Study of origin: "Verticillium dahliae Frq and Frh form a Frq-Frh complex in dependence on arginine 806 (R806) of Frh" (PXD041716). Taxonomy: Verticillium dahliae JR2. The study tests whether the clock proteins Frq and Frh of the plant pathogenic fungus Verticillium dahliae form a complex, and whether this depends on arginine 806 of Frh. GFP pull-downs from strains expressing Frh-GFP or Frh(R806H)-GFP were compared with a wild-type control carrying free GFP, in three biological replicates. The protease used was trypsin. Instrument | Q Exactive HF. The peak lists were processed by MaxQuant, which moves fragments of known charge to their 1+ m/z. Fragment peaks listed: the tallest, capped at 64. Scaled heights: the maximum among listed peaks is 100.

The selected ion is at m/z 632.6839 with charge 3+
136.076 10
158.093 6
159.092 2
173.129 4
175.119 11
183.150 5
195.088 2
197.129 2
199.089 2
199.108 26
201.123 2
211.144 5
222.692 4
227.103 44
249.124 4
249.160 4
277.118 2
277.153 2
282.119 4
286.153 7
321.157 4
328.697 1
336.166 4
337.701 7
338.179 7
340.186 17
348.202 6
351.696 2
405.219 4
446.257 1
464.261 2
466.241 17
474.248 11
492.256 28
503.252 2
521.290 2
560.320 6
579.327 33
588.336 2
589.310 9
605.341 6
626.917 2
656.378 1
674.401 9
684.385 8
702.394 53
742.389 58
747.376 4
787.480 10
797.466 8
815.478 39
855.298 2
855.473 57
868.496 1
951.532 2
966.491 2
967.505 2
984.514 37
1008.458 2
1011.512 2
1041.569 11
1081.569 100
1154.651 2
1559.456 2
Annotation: 175.119 is y1 +R; 338.179 is y2 +Y; 466.241 is y3 +Q; 579.327 is y4 +L; 742.389 is y5 +Y; 855.473 is y6 +L; 984.514 is y7 +E; 1081.569 is y8 +P; 211.144 is b2 +PL; 348.202 is b3 +H; 492.256 is b5 +GS; 589.310 is b6 +P; 702.394 is b7 +L; 815.478 is b8 +L; 1041.569 is b10 +PE; 521.290 is b10++; 1154.651 is b11 +L; 158.093 is y1-NH3; 321.157 is y2-NH3; 474.248 is b5-H2O; 286.153 is b6-H2O++; 684.385 is b7-H2O; 797.466 is b8-H2O; 183.150 is a2; 464.261 is a5; 674.401 is a7; 787.480 is a8; 195.088 is int HG; 199.108 is int PE-CO; 227.103 is int PE; 249.160 is int LY-CO; 277.153 is int LY; 282.119 is int HGS; 340.186 is int LPE; 503.252 is int PELY; 136.076 is imm(Y)
Proposed peptides:
#1 PLHGSPLLPELYLQYR (prob. 99%)
Precursor mass error: -0.3 ppm; Intensity explained: 89%; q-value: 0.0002; Specificity: one end was not made by the enzyme